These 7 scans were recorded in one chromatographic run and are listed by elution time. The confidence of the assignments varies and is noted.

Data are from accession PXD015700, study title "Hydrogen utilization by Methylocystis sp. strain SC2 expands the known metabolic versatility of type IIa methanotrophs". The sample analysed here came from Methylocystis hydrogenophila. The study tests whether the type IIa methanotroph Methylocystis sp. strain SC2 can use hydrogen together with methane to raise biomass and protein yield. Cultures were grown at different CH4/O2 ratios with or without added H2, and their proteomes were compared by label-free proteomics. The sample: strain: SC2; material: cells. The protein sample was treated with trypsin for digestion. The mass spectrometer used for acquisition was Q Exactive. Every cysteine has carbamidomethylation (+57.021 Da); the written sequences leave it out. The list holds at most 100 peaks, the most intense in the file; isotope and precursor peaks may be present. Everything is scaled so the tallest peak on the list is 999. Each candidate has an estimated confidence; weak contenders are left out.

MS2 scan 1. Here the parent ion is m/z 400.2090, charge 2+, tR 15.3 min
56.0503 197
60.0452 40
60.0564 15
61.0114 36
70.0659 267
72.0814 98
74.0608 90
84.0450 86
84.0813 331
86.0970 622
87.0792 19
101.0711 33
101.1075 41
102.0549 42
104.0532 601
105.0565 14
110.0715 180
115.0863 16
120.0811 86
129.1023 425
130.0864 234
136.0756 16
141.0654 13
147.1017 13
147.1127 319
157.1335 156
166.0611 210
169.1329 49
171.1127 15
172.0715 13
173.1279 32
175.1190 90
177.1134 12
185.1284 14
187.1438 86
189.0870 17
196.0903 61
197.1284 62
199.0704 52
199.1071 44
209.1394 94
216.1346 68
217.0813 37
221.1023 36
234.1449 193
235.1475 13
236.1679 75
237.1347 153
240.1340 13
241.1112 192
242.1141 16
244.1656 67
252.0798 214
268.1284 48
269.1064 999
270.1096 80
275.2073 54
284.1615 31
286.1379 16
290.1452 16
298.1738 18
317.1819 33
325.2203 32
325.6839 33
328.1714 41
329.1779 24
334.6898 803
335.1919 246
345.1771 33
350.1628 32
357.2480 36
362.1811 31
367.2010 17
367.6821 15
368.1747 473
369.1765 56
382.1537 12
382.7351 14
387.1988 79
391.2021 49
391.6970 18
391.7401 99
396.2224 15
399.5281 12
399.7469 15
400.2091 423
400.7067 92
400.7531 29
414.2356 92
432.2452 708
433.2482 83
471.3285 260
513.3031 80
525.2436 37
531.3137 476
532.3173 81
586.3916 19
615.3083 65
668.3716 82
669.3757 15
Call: no reliable match
Observed mass: 798.403 Da

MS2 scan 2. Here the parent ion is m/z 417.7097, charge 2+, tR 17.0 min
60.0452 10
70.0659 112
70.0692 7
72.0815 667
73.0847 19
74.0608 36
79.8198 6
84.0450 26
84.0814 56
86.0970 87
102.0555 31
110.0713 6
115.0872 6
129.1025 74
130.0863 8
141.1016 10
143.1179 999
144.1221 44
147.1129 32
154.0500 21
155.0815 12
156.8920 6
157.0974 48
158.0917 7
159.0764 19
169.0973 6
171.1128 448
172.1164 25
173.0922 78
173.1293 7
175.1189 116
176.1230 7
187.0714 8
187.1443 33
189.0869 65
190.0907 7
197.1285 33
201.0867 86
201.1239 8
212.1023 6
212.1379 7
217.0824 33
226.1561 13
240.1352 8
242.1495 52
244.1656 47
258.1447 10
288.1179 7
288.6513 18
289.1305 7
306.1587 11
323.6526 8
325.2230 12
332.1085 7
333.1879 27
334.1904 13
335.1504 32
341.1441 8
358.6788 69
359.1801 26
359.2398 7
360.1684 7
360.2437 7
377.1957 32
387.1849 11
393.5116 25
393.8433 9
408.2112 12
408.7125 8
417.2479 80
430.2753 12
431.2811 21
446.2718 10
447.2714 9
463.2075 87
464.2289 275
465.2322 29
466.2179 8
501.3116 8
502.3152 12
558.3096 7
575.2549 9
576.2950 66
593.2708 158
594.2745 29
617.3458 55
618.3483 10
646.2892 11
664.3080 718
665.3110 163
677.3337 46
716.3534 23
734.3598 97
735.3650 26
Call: AVAESAMR (confidence 0.95)
Bond coverage: 6 of 7; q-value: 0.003; Observed mass: 833.405 Da
Peak assignments: 143.1179 a2, 664.3080 y6, 72.0815 immonium V, 171.1128 b2, 464.2289 y4, 665.3110 y6 isotope, 593.2708 y5, 175.1189 y1, 201.0867 int AE, 173.0922 int AE-CO, 189.0869 int ES-CO, 242.1495 b3, 144.1221 a2 isotope, 217.0824 int ES, 377.1957 y3, 102.0555 immonium E, 465.2322 y4 isotope, 594.2745 y5 isotope, 84.0450 immonium E-H2O, 172.1164 b2 isotope, 73.0847 immonium V isotope, 159.0764 int SA, 387.1849 int VAES, 306.1587 y2, 60.0452 immonium S, 575.2549 y5-H2O, 323.6526 y6-H2O++, 158.0917 y1-NH3, 288.1179 int AES, 176.1230 y1 isotope, 289.1305 y2-NH3, 360.1684 y3-NH3, 190.0907 int ES-CO isotope
Likely interfering peptide: VGTLQCR, charge 2, m/z 417.22; its peaks: 157.0974 b2, 258.1447 b3, 335.1504 y2, 463.2075 y3, 576.2950 y4, 734.3598 y6

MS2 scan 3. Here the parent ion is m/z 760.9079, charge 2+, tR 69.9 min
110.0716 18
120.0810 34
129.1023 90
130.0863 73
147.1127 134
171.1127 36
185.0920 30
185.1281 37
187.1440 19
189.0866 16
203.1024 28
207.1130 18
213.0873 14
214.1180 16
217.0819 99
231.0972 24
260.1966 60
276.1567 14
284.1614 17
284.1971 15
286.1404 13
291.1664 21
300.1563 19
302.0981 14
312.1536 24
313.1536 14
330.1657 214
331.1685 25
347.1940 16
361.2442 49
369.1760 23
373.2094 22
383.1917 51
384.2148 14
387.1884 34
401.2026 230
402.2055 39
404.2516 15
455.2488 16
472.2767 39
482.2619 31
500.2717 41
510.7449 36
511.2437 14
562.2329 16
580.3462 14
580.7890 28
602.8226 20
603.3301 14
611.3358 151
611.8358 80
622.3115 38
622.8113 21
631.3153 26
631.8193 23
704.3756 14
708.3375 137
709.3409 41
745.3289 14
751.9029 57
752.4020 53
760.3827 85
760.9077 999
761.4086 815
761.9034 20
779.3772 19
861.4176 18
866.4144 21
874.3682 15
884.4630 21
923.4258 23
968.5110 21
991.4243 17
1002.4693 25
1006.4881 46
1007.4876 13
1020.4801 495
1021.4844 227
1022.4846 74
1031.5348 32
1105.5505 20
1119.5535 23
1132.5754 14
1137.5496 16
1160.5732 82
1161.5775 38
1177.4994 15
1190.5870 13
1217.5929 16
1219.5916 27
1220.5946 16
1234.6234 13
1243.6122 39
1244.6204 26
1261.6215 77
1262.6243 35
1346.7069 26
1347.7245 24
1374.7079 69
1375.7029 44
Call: unassigned
Observed mass: 1519.801 Da
A peptide near this m/z would explain some peaks: SELAVPGSAPGMFEK, charge 2, m/z 760.37; its peaks: 147.1127 y1, 217.0819 b2, 276.1567 y2, 330.1657 b3, 401.2026 b4, 500.2717 b5, 708.3375 y6, 779.3772 y7, 923.4258 y9, 1020.4801 y10, 1119.5535 y11, 1190.5870 y12

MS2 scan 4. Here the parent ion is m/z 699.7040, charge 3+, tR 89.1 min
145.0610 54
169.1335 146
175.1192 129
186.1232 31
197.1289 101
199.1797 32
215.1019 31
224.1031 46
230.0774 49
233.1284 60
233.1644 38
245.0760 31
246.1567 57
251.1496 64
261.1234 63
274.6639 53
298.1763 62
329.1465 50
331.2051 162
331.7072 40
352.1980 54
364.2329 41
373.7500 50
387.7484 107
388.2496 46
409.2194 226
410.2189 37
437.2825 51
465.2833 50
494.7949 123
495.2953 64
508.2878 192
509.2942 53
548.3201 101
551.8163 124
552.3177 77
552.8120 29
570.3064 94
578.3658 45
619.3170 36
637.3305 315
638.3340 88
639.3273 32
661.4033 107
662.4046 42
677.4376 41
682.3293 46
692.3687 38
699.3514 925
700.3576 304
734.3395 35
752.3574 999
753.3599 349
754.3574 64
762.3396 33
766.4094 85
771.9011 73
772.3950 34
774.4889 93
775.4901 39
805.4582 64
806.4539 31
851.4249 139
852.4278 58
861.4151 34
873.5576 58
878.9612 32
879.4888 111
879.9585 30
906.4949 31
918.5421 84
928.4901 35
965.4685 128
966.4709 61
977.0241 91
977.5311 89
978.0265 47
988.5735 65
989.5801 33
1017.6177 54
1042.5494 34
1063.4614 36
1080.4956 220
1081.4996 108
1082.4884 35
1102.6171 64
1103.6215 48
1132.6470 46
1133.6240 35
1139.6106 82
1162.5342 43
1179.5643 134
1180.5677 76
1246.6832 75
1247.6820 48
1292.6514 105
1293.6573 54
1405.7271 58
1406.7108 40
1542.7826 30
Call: no confident match
Observed mass: 2096.090 Da

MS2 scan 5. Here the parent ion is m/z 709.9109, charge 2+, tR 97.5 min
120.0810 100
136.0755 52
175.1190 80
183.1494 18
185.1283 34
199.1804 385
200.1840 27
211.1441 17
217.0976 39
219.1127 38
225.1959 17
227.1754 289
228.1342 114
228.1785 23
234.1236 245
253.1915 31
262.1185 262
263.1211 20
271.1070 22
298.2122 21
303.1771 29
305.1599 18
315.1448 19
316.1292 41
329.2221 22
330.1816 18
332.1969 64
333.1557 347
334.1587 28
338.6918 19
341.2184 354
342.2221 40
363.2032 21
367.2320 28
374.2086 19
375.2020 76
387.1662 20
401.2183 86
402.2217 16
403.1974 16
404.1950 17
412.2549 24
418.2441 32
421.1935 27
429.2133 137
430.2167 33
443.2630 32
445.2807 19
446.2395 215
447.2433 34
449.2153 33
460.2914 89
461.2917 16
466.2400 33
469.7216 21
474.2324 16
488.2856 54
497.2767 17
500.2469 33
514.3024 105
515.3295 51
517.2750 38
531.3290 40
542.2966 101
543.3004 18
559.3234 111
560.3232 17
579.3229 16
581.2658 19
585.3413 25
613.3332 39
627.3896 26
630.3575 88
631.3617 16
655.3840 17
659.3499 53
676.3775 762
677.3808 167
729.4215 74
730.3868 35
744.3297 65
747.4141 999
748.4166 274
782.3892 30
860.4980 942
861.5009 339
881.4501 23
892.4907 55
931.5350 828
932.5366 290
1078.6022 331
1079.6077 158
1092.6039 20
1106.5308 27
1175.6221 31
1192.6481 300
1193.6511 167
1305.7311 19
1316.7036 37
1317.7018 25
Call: LSRGVYILAAEAR (confidence 0.60)
Observed mass: 1417.807 Da
Peak assignments: 676.3775 b6, 446.2395 y4, 677.3808 b6 isotope, 429.2133 y4-NH3, 514.3024 b10-NH3++, 630.3575 y6, 175.1190 y1, 375.2020 y3, 659.3499 b6-NH3, 136.0755 immonium Y, 613.3332 y6-NH3, 517.2750 y5, 447.2433 y4 isotope, 500.2469 y5-NH3, 430.2167 y4-NH3 isotope, 443.2630 b8-NH3++, 1305.7311 y12, 338.6918 b6++, 330.1816 b6-NH3++, 631.3617 y6 isotope
Likely interfering peptide: SQEHVYPPVSLYVDGILGR, charge 3, m/z 710.37; its peaks: 515.3295 y5, 581.2658 b5, 729.4215 y7, 744.3297 b6, 892.4907 y8, 1092.6039 y10

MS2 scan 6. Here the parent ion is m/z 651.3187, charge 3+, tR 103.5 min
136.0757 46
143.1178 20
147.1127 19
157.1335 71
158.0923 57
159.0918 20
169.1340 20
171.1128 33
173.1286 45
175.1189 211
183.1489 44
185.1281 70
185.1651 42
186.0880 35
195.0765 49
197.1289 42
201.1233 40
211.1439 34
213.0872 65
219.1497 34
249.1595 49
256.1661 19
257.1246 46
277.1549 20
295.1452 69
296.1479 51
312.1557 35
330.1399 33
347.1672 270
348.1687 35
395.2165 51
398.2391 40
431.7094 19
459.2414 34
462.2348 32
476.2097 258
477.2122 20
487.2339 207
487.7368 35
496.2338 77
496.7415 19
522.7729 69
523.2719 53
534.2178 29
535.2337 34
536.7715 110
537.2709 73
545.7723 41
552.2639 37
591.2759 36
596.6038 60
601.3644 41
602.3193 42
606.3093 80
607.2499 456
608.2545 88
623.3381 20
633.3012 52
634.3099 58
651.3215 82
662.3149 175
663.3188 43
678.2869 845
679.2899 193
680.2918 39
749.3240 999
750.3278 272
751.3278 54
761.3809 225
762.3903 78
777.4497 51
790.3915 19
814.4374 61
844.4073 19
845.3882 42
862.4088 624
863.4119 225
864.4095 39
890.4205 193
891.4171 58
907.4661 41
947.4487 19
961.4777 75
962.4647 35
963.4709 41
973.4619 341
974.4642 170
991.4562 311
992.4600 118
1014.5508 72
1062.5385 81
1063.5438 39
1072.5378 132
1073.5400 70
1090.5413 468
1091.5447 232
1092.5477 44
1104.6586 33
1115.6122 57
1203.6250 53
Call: not identified
Observed mass: 1950.934 Da

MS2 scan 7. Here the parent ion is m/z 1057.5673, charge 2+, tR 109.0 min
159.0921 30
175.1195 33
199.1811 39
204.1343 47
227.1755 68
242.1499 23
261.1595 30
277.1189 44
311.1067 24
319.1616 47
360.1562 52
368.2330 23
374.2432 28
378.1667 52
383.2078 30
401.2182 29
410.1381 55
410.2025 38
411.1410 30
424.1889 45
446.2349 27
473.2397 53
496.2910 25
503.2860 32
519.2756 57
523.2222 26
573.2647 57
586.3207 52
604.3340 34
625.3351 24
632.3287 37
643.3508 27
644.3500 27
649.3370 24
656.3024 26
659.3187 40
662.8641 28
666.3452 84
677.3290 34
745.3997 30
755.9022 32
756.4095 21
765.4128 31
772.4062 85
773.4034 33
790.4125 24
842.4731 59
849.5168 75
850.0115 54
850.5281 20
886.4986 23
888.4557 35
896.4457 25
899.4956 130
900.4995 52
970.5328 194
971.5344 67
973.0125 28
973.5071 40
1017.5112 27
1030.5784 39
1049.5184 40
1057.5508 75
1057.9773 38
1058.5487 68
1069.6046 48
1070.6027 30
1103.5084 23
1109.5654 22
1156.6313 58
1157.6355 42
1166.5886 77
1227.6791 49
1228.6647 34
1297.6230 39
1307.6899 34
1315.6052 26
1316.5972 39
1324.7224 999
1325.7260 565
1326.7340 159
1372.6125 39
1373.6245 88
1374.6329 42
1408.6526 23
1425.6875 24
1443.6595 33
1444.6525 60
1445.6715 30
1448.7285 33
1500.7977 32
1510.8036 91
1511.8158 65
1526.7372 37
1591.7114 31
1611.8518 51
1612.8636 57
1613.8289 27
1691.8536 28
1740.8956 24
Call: none found
Observed mass: 2113.120 Da
A peptide near this m/z would explain some peaks: QLANYTQMGGGVMVFSLDGK, charge 2, m/z 1058.51; its peaks: 204.1343 y2, 242.1499 b2, 319.1616 y3, 519.2756 y5, 666.3452 y6, 765.4128 y7, 1109.5654 y11, 1166.5886 y12, 1297.6230 y13, 1425.6875 y14, 1526.7372 y15